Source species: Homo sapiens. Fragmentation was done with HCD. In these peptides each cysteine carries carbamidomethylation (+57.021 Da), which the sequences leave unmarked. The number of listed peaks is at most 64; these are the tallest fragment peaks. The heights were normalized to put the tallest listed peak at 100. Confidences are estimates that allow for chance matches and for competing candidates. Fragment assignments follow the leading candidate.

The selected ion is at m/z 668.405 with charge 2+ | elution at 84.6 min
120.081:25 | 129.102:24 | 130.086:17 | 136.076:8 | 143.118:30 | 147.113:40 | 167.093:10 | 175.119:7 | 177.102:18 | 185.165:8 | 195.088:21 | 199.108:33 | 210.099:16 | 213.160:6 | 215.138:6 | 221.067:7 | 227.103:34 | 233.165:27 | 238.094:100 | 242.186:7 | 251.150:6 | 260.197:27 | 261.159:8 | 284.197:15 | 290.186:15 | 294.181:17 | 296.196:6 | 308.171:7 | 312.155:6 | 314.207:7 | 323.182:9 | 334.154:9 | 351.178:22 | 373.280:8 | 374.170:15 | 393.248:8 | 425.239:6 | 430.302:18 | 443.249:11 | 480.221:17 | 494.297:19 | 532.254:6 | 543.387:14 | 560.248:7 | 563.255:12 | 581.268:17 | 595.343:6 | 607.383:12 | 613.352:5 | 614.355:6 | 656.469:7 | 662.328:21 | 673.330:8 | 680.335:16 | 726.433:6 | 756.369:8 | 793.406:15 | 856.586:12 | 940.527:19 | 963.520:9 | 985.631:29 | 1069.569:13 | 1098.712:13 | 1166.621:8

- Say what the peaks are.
  y1+	147.113
y2+	260.197
y3+	373.280
y4+	430.302
y5+	543.387
y6+	656.469
y8+	856.586
y9+	985.631
y10+	1098.712
b2+	238.094
b3+	351.178
b4+	480.221
b5+	581.268
b6+	680.335
b9+	963.520
y1-H2O+	129.102
y1-NH3+	130.086
y2-H2O+	242.186
b5-H2O+	563.255
b6-H2O+	662.328
a2+	210.099
a3+	323.182
internal VI-CO	185.165
internal VI	213.160
internal HL	251.150
internal ILG	284.197
internal TVI-H2O	296.196
internal TVI	314.207
internal LETV	443.249

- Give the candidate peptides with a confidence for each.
  (carb)-GHLETVILGLLK
Assignment confidence: 99%

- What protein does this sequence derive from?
  Annexin A2 (ANXA2, P07355), residues 93 to 104 (shared; other genes: 1).

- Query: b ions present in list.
  b2, b3, b4, b5, b6 and b9.

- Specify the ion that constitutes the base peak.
  The ion observed at m/z 238.094 is b2+. It represents the first 2 residues (GH), charge 1+.

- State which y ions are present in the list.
  y1, y2, y3, y4, y5, y6, y8, y9 and y10.